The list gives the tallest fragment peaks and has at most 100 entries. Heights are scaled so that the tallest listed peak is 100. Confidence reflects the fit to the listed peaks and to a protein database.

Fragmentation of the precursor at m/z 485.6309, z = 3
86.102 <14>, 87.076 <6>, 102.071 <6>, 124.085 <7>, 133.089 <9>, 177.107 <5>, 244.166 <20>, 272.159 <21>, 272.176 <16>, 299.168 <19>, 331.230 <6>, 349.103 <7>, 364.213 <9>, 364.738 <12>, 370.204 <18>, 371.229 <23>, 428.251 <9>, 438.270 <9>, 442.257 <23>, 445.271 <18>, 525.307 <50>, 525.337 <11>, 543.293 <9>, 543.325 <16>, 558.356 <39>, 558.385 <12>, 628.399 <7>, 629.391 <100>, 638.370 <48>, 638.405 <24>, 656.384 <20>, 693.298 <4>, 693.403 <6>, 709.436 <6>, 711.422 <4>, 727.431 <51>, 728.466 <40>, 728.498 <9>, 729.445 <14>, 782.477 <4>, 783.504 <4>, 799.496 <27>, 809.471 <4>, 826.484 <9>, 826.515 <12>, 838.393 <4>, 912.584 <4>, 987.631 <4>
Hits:
1) [Carbamidomethyl]-TLVATLAVALNALK: medium
Precursor neutral mass: 1453.871 Da
Peak assignments: 331.230 y_3, 445.271 y_4, 558.356 y_5, 629.391 y_6, 728.466 y_7, 364.738 y_7^2, 799.496 y_8, 912.584 y_9, 272.159 b_2, 371.229 b_3, 442.257 b_4, 656.384 b_6, 727.431 b_7, 826.515 b_8, 428.251 y_4-NH3, 711.422 y_7-NH3, 782.477 y_8-NH3, 525.307 b_5-H2O, 709.436 b_7-H2O, 244.166 a_2, 628.399 a_6, 299.168 internal ALN, 370.204 internal ALNA

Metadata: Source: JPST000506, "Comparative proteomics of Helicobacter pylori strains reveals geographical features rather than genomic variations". Conditions of this sample: organism: Helicobacter pylori. The proteins were cleaved with trypsin.